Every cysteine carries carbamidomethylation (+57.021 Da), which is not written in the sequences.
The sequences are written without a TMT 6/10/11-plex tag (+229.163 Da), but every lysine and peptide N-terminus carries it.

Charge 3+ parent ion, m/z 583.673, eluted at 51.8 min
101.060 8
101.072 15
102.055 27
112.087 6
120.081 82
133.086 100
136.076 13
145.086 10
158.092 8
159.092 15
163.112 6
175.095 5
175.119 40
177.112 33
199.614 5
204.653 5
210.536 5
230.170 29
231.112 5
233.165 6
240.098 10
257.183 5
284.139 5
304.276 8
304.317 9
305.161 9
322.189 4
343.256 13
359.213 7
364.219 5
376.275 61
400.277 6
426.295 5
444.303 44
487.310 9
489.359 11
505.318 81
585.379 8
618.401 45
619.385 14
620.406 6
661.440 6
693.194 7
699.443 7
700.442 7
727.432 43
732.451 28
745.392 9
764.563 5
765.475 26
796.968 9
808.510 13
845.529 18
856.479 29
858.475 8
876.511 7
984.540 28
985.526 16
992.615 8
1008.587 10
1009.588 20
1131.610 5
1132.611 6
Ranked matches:
#1 LTPWEQFLEK, high
Monoisotopic mass: 1747.9915 Da | Intensity explained: 53% | Bonds covered: 8 of 9 | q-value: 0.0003 | Observed mass: 1747.997 Da
Peak labels: 120.081 immonium F; 505.318 y2; 376.275 y1; 618.401 y3; 444.303 b2; 727.432 b4; 230.170 intact tag; 856.479 b5; 984.540 b6; 102.055 immonium E; 765.475 y4; 101.072 immonium Q; 159.092 immonium W; 343.256 b1; 487.310 y2-H2O; 699.443 a4; 876.511 y5-NH3; 1132.611 b7+i; 284.139 internal-PW; 1131.610 b7; 426.295 b2-H2O

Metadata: Sample organism: Rattus norvegicus. Conditions of this sample: material: adenohypophysis; multiplexed conditions: negative control and GnRH (gonadorelin) treated. Peptides were generated by digestion with trypsin. Run on Q Exactive HF, fragmented with HCD.